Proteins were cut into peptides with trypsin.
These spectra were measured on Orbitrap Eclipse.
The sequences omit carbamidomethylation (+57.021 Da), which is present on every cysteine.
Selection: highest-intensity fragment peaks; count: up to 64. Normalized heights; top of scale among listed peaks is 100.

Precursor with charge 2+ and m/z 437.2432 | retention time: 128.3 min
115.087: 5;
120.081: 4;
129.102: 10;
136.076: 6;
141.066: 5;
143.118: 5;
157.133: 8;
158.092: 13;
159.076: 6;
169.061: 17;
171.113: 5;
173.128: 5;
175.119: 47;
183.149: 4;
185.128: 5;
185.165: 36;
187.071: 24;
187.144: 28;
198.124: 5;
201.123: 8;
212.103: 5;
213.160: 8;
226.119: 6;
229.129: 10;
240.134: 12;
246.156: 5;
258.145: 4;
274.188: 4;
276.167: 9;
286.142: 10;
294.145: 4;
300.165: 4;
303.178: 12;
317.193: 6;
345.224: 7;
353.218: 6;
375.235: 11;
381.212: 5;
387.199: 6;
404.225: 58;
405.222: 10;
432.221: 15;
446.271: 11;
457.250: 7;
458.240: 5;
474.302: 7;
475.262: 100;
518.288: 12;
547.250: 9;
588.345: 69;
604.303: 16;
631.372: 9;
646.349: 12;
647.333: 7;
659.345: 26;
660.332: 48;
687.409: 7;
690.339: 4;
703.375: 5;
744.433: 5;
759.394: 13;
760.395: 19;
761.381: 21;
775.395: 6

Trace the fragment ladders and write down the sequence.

Precursor (2+) at m/z 437.2432: neutral mass 872.472 Da.

y ladder, starting at 19.018 for water plus a proton, read from the C-terminus:
y1 175.119: +156.101 = R
y2 246.156: +71.037 = A
y3 317.193: +71.037 = A
y4 404.225: +87.032 = S
y5 475.262: +71.037 = A
y6 588.345: +113.083 = L/I
y7 687.409: +99.064 = V
y8 744.433: +57.024 = G
From the final y ion to the full peptide (MH+): 129.05 = E

b series, N-terminal end first, starting from the mass of a proton (1.007):
b? 187.071: +186.064 = a gap that may be W, or A + D, or E + G (this step gives no order)
b? 286.142: +99.071 = V

The matched peptide reads EGVLASAAR and has a calculated mass of 872.472 Da. These steps cannot tell L from I.

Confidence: near certain, 99%
Peak assignments: int LA-CO at 157.133, y1-NH3 at 158.092, a2 at 159.076, b2-H2O at 169.061, y1 at 175.119, int LA at 185.128, int VL-CO at 185.165, b2 at 187.071, int VL at 213.160, y2-NH3 at 229.129, y2 at 246.156, a3 at 258.145, b3 at 286.142, y3-NH3 at 300.165, y3 at 317.193, b4-H2O at 381.212, y4-NH3 at 387.199, y4 at 404.225, y5-H2O at 457.250, y5-NH3 at 458.240, y5 at 475.262, y6 at 588.345, y7 at 687.409, y8 at 744.433